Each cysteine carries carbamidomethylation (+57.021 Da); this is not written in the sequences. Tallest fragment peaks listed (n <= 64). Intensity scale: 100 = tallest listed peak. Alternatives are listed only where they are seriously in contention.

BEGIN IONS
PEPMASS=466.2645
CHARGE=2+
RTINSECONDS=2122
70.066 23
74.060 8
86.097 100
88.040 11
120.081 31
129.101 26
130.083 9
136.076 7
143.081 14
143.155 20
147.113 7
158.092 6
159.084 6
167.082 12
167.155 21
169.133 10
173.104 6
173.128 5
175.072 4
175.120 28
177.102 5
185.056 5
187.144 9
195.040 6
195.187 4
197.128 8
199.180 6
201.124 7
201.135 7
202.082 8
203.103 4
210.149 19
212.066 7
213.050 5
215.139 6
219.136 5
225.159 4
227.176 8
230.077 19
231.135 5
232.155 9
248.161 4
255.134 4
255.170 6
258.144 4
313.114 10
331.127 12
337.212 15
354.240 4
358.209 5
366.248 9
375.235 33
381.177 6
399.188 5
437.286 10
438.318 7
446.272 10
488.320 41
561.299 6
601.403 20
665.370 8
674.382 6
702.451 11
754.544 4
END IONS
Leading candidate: DNTLISIR [99%]
Mods: none; Calculated mass: 930.5134 Da; Precursor error: +1.1 ppm; Matched intensity: 50%; Bond coverage: 5 of 7; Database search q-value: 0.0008; Observed mass: 930.514 Da; Order not fixed by the main ion series: D1-N2, S6-I7
Fragment matches:
175.12,y1
375.24,y3
488.32,y4
601.40,y5
702.45,y6
230.08,b2
331.13,b3
158.09,y1-NH3
358.21,y3-NH3
212.07,b2-H2O
213.05,b2-NH3
313.11,b3-H2O
88.04,a1
202.08,a2
173.13,internal IS-CO
187.14,internal TL-CO
197.13,internal TL-H2O
199.18,internal LI-CO
201.12,internal IS
215.14,internal TL
227.18,internal LI
74.06,Imm-T
86.10,Imm-L/I

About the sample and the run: Protonema extracts; anti-GFP (GFP-Trap) immunoprecipitation of Citrine-tagged AARE; SDS-PAGE band excision or on-bead trypsin digestion, C18 StageTips; nanoLC-MS/MS on Orbitrap Q Exactive Plus; Mascot and MaxQuant label-free quantification. Experimental condition: organism: Physcomitrella patens. The protein sample was treated with trypsin for digestion.